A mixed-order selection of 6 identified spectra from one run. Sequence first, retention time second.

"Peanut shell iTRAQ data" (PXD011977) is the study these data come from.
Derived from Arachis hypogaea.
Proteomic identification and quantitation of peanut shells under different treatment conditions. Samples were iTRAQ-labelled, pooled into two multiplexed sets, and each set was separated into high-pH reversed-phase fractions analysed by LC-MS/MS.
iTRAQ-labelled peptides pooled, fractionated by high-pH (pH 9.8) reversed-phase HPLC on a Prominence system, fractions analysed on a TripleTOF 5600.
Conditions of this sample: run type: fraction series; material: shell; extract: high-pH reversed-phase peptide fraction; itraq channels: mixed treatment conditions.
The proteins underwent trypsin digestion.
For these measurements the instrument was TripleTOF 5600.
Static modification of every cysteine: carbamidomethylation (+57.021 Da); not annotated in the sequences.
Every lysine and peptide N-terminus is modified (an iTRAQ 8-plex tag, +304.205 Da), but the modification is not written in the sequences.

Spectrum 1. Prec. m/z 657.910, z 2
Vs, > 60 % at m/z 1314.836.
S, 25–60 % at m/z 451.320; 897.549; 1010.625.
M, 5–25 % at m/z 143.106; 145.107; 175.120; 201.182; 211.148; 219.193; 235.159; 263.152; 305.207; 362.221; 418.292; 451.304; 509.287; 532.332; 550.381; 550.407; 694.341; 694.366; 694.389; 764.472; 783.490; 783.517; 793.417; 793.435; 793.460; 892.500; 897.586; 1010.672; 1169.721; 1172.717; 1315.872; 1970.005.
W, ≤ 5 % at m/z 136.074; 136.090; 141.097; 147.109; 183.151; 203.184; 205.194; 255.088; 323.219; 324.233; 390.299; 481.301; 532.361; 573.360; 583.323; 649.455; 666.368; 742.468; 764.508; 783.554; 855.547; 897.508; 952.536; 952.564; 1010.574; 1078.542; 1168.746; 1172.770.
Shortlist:
#1 LNPLLLTAR	99%
Annotated peaks:
y8	897.55
b1	418.29
y7	783.52
b2	532.33
y1	175.12
whole tag	305.21
b4	742.47
b5	855.55
a1	390.30
y5	573.36
Elution time: 29.4 minutes

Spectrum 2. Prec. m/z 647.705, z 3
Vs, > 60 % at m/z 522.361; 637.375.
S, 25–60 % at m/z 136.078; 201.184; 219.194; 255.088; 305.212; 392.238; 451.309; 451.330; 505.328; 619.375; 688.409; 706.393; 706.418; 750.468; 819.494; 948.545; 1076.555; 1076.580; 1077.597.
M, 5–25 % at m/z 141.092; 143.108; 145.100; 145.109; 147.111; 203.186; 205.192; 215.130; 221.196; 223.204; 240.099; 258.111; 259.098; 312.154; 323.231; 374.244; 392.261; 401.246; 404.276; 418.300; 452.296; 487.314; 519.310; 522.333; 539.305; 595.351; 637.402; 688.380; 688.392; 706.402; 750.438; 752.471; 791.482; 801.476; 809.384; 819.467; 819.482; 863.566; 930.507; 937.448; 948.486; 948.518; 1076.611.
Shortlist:
#1 SFRGIPNLDEGK	99%
Annotated peaks:
y3	637.38
y1	451.31
y3-H2O	619.38
y7	1076.58
whole tag	305.21
b1	392.24
b7	1076.61
b8 2+	595.35
b2	539.31
Elution time: 40.9 minutes

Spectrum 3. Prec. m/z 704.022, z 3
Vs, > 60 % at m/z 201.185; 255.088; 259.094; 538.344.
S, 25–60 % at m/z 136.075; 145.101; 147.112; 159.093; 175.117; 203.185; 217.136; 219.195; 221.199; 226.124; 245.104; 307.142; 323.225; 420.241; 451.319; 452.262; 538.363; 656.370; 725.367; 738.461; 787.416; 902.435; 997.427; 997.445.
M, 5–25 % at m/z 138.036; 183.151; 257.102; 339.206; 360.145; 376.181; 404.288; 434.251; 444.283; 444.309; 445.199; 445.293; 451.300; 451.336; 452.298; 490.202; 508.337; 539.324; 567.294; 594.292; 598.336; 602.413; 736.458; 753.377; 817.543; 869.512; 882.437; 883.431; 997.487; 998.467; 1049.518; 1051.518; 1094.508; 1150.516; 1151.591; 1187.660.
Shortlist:
#1 DFWEDPFMSISK	99%
Annotated peaks:
y2	538.34
b1	420.24
y1	451.32
imm W	159.09
y4	738.46
b5	997.45
b3	753.38
b6	1094.51
b4	882.44
y5	869.51
Elution time: 45.8 minutes

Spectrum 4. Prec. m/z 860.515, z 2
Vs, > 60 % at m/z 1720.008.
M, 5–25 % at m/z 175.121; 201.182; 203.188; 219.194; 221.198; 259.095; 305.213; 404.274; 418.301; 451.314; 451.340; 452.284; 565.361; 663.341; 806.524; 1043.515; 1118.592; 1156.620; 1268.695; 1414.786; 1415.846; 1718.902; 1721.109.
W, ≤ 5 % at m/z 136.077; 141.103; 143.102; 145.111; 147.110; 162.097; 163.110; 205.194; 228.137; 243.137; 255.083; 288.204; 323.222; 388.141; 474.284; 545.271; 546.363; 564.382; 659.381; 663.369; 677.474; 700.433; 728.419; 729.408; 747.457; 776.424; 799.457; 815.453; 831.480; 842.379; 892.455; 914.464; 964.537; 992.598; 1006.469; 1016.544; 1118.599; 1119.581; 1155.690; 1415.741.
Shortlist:
#1 FLYADEILK	99%
Annotated peaks:
p	1720.01
b1	452.28
y1	451.31
b2	565.36
b7	1156.62
y4	806.52
b6	1043.52
b4	799.46
b3	728.42
y6	992.60
imm Y	136.08
a3	700.43
y3	677.47
Elution time: 40.2 minutes

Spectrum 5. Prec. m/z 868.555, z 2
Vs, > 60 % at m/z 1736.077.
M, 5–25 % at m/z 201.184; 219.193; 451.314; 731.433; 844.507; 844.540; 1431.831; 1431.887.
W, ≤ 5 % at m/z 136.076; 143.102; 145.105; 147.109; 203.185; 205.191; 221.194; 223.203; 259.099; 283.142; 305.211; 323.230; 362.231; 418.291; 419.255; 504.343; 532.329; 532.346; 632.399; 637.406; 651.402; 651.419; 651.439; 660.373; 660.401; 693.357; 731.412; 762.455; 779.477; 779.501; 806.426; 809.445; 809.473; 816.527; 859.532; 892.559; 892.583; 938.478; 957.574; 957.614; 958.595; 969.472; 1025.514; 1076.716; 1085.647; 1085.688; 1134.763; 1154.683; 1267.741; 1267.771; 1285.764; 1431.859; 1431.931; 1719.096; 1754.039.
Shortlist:
#1 GGLQALLQSIK	99%
Annotated peaks:
y1	451.31
b5	731.43
b6	844.51
b4	660.40
whole tag	305.21
b8	1085.65
b7	957.61
b2	419.26
b1	362.23
y3	651.44
b3	532.35
y4	779.50
p-H2O 2+	859.53
b9-H2O	1154.68
y7	1076.72
b10	1285.76
y4-NH3	762.46
a6	816.53
a3	504.34
y5	892.58
b10-H2O	1267.77
Elution time: 43.7 minutes

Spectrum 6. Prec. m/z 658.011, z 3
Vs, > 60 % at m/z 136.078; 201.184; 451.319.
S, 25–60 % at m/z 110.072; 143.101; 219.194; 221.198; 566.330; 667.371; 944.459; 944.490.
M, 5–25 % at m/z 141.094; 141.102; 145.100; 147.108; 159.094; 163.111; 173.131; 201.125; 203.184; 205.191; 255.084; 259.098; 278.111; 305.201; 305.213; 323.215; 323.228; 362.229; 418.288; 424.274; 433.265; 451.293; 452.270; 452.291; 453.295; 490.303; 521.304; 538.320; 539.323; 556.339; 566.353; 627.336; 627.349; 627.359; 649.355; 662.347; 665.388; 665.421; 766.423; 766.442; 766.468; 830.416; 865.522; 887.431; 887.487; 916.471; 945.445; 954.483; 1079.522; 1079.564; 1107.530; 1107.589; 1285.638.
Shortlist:
#1 FSQYGGYVTVDK	99%
Annotated peaks:
imm Y	136.08
y1	451.32
b3	667.37
b6	944.49
y2	566.35
y4	766.47
b2-H2O	521.30
b7	1107.53
whole tag	305.21
b2	539.32
b3-H2O	649.36
y3	665.42
y5	865.52
y5 2+	433.27
Elution time: 23.8 minutes